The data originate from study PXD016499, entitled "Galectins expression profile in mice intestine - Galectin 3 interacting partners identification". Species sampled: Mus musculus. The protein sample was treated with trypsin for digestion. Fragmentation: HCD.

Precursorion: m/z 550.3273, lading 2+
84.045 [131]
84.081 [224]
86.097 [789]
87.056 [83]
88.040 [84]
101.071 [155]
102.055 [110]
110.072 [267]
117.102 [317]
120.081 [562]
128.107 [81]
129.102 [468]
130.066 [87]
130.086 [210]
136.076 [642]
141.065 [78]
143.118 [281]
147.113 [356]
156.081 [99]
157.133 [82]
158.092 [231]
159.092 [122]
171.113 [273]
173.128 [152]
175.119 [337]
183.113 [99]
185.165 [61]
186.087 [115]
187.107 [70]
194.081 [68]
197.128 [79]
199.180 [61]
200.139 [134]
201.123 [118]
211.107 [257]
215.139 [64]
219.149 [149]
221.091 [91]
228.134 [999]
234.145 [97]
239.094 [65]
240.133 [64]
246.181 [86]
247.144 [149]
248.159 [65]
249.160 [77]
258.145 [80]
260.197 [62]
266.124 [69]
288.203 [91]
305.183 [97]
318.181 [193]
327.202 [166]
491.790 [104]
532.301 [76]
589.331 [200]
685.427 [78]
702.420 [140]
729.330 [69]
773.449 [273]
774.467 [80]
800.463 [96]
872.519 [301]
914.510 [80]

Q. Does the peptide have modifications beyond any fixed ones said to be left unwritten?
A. No, there is none to report.

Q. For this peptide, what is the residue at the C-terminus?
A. Lysine (K).

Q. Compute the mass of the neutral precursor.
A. 1098.640 Da, i.e. (m/z − 1.00728) × 2.

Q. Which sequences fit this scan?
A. VQVALGNIASK
Est. probability: 0.99

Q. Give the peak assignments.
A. 84.045 -> imm Q-NH3, 84.081 -> imm K-NH3, 86.097 -> imm L/I, 87.056 -> imm N, 101.071 -> imm Q, 129.102 -> y1-H2O, 130.086 -> y1-NH3, 147.113 -> y1, 200.139 -> a2, 211.107 -> b2-NH3, 228.134 -> b2, 234.145 -> y2, 258.145 -> y5-NH3^2+, 305.183 -> y3, 327.202 -> b3, 491.790 -> y10-H2O^2+, 589.331 -> y6, 702.420 -> y7, 773.449 -> y8, 872.519 -> y9

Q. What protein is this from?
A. Dynactin subunit 3 (Dctn3, Q9Z0Y1), residues 40 to 50.

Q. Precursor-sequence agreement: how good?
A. A theoretical m/z of 550.3271 puts the error at +0.3 ppm.

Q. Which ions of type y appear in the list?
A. y1, y2, y3, y6, y7, y8 and y9.

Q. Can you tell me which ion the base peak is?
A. The ion b2 gives the peak at m/z 228.134; it corresponds to the first 2 residues (VQ), charge 1+.